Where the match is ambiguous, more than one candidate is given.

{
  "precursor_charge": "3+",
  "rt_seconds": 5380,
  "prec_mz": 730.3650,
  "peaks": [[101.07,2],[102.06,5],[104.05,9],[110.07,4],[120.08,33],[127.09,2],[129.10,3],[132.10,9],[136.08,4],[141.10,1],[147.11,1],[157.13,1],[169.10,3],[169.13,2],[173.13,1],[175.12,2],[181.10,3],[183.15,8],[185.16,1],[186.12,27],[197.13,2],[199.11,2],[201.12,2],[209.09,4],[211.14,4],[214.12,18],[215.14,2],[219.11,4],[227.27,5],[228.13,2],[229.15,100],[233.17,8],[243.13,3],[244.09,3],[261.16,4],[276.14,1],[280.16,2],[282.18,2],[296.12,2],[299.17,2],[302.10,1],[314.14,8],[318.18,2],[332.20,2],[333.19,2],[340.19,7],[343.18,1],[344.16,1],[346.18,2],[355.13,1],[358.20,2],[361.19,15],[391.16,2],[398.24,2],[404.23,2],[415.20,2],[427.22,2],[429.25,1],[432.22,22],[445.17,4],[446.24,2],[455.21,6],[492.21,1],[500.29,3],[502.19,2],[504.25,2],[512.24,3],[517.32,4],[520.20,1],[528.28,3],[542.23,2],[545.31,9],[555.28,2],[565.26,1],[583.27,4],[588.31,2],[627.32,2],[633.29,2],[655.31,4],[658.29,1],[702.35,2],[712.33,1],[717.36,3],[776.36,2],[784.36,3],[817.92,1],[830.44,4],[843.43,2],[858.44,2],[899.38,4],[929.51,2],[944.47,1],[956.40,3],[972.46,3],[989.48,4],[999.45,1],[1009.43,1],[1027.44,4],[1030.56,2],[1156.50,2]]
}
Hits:
1. NVFALPTDMPIEDGAFIEPI, 90%
Modified residues: none
Calculated mass: 2188.0762 Da
Precursor mass error: -1.4 ppm
Explained intensity: 75%
Observed mass: 2188.073 Da
Order not shown by the fragments: N1-V2, P6-D8, P10-I17
Peaks accounted for:
y1 132.10
y2 229.15
y3 358.20
b2 214.12
b3 361.19
b4 432.22
b5 545.31
b8 858.44
b9 989.48
y2-H2O 211.14
y3-H2O 340.19
y8-H2O 843.43
b3-H2O 343.18
b3-NH3 344.16
b4-NH3 415.20
b5-NH3 528.28
a2 186.12
a3 333.19
a4 404.23
a5 517.32
a8 830.44
int PT-H2O 181.10
int PT 199.11
int IE-CO 215.14
int FA 219.11
int FI-CO 233.17
int IE 243.13
int DGA 244.09
int FI 261.16
int GAF 276.14
int ALP 282.18
int PTD-H2O 296.12
int EDG 302.10
int PTD 314.14
int VFA 318.18
int FAL 332.20
int DGAF 391.16
int LPTD 427.22
int FALP 429.25
int PTDM 445.17
int PIED 455.21
int PIEDG 512.24
int PTDMP 542.23
int PIEDGA 583.27
int PTDMPI 655.31
immonium E 102.06
immonium M 104.05
immonium F 120.08

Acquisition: Enzyme used for proteolysis: trypsin. Fragmentation type: HCD.